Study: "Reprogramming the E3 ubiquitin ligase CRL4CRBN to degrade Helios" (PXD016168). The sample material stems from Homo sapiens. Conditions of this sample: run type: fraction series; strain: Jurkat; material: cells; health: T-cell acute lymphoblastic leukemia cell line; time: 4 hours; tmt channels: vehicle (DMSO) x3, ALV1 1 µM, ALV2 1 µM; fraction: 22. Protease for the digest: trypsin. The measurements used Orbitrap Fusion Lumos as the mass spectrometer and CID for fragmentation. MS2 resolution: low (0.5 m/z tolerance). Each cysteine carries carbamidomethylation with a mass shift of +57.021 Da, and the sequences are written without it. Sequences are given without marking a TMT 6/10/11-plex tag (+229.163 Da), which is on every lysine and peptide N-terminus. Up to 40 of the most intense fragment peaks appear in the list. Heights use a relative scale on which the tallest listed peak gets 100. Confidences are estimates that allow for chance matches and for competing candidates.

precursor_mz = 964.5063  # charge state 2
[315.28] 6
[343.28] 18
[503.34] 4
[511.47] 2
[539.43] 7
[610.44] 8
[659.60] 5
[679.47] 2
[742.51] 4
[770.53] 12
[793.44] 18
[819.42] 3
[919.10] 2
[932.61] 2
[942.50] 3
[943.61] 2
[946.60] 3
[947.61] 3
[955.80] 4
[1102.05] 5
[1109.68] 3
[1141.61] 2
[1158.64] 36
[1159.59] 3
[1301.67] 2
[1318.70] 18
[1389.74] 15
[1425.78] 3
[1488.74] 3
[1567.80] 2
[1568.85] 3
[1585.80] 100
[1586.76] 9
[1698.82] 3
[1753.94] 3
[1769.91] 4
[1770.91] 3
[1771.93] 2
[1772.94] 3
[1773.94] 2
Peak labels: 315.28 a1; 343.28 b1; 503.34 y5; 511.47 a3; 539.43 b3; 610.44 b4; 659.60 y7; 742.51 a5; 770.53 b5; 793.44 y15^2; 819.42 y8; 955.80 parent-H2O^2; 1109.68 b8; 1141.61 y11-NH3; 1158.64 y11; 1159.59 y11 13C; 1301.67 y12-NH3; 1318.70 y12; 1389.74 y13; 1425.78 b11; 1488.74 y14; 1567.80 y15-H2O; 1568.85 y15-NH3; 1585.80 y15; 1586.76 y15 13C; 1753.94 b15
Assignment: LPVACPNQCGVGTVAR
Reliability: 99%
Lower-ranked matches: none close
PTMs: only the fixed ones
Formula: C78[13C]4H139N24[15N]O24S2
Calculated monoisotopic mass: 1926.9971 Da
Error: +0.5 ppm
Backbone bonds with an ion: 9 of 15
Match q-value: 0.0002
Source protein: TNF receptor-associated factor 4 (TRAF4, Q9BUZ4)
Protein positions: 217-232
Organism: Homo sapiens
Neutral mass: 1926.998 Da